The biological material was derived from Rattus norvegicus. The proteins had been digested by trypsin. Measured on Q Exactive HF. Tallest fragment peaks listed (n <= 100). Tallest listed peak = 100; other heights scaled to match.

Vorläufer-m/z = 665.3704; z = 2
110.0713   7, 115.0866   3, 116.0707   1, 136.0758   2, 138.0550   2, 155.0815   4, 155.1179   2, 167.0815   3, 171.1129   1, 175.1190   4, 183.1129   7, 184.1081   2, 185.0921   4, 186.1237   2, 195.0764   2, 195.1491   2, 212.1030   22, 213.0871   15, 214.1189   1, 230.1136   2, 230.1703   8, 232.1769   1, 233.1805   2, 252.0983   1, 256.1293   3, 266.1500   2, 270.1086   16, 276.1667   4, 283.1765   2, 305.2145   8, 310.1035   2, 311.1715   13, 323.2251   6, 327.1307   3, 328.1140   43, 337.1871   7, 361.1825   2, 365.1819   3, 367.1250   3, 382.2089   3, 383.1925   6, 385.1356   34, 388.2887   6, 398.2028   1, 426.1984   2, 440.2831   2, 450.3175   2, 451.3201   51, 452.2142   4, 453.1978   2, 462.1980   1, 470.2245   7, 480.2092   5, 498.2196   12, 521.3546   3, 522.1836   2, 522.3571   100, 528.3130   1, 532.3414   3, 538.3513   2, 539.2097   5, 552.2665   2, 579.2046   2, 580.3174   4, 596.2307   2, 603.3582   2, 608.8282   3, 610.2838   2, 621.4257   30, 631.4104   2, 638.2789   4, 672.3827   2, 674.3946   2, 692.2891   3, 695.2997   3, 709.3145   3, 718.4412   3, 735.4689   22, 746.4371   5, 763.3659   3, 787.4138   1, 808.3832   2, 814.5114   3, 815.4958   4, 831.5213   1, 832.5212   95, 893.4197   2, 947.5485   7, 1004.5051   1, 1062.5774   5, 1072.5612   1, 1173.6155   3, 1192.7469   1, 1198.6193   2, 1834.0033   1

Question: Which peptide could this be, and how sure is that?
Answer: LGPDDPNVAK(tmtpro) - 0.99

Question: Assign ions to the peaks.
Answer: {"y1": 451.3201, "y2": 522.3571, "y3": 621.4257, "y4": 735.4689, "y5": 832.5212, "y6": 947.5485, "y7": 1062.5774, "y8^2": 580.3174, "y9^2": 608.8282, "b2": 171.1129, "b4": 383.1925, "b5": 498.2196, "b7": 709.3145, "b8": 808.3832, "y4-NH3": 718.4412, "y5-NH3": 815.4958, "b4-H2O": 365.1819, "b5-H2O": 480.2092, "b7-NH3": 692.2891, "a5": 470.2245, "internal-GP": 155.0815, "internal-PN-CO": 184.1081, "internal-PD-CO": 185.0921, "internal-NV-CO": 186.1237, "internal-PN": 212.1030, "internal-PD": 213.0871, "internal-NV": 214.1189, "internal-GPD": 270.1086, "internal-PNV": 311.1715, "internal-DPN": 327.1307, "internal-PDD": 328.1140, "internal-PNVA": 382.2089, "internal-GPDD": 385.1356, "internal-DPNV": 426.1984, "internal-PDDPN": 539.2097, "internal-PDDPNV": 638.2789, "intact tag": 305.2145}

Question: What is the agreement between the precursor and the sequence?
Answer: The m/z should be 665.3703 in theory, so the error is +0.1 ppm.